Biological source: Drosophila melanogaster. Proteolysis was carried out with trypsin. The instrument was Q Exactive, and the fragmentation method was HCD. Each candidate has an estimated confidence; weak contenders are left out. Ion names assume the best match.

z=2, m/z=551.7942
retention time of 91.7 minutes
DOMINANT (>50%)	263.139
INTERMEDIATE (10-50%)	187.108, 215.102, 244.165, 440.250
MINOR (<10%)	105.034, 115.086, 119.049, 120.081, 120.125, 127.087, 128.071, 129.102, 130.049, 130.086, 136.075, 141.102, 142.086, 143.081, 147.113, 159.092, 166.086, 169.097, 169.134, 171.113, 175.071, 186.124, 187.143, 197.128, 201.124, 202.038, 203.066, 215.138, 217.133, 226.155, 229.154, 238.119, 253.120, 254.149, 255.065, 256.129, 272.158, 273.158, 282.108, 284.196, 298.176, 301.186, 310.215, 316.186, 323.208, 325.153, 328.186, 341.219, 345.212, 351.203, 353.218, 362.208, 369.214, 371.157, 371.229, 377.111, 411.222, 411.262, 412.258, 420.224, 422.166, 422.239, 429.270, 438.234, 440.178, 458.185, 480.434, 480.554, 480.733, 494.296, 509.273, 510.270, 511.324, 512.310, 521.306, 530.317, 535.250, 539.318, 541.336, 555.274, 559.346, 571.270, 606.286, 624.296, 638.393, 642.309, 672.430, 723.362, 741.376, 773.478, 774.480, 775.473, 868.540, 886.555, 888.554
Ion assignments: 166.09 y1 +F, 263.14 y2 +P, 362.21 y3 +V, 203.07 b2 +DS, 371.16 b4 +PA, 458.19 b5 +S, 571.27 b6 +L, 642.31 b7 +A, 741.38 b8 +V, 282.11 b3-18, 440.18 b5-18, 624.30 b7-18, 723.36 b8-18, 175.07 a2, 238.12 SPA-18 internal, 254.15 ASL-18 internal, 256.13 SPA internal, 272.16 ASL internal, 284.20 LAV internal, 369.21 PASL internal, 371.23 SLAV internal, 440.25 PASLA internal, 539.32 PASLAV internal, 120.08 imm(F)
Rank 1: DSPASLAVVPF [confident]
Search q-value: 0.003
Order taken from the database: D1-S2, P3-A4